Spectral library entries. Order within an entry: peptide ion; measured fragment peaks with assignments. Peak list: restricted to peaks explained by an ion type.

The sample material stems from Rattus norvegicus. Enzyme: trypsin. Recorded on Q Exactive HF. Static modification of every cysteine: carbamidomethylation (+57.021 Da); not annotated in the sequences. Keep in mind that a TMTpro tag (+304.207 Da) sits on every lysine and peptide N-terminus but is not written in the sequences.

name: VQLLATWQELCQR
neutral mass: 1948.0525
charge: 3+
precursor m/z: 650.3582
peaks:
159.092 0.438 (imm(W))
175.119 0.113 (y1+)
258.108 0.032 (QE internal)
260.139 0.069 (TW-CO internal)
286.151 0.038 (y2-NH3+)
288.134 0.045 (TW internal)
289.096 0.022 (CQ internal)
303.177 0.052 (y2+)
305.214 0.045 (intact tag)
315.145 0.038 (WQ internal)
371.193 0.020 (QEL internal)
376.287 0.035 (a1+)
404.283 0.228 (b1+)
446.181 0.057 (y3-NH3+)
463.208 0.160 (y3+)
532.341 0.686 (b2+)
559.265 0.020 (y4-NH3+)
576.292 0.230 (y4+)
617.430 0.080 (a3+)
645.425 1.000 (b3+)
687.324 0.031 (y5-H2O+)
705.335 0.400 (y5+)
730.515 0.036 (a4+)
758.509 0.371 (b4+)
815.382 0.093 (y6-H2O+)
816.366 0.214 (y6-NH3+)
829.546 0.249 (b5+)
833.393 0.547 (y6+)
912.584 0.193 (b6-H2O+)
930.594 0.162 (b6+)
1002.446 0.027 (y7-NH3+)
1019.472 0.315 (y7+)
1098.663 0.071 (b7-H2O+)
1103.495 0.021 (y8-NH3+)
1120.520 0.239 (y8+)
1173.543 0.103 (y9-H2O+)
1191.557 0.224 (y9+)
1286.628 0.023 (y10-H2O+)
1304.641 0.032 (y10+)
Chance of being right: 0.99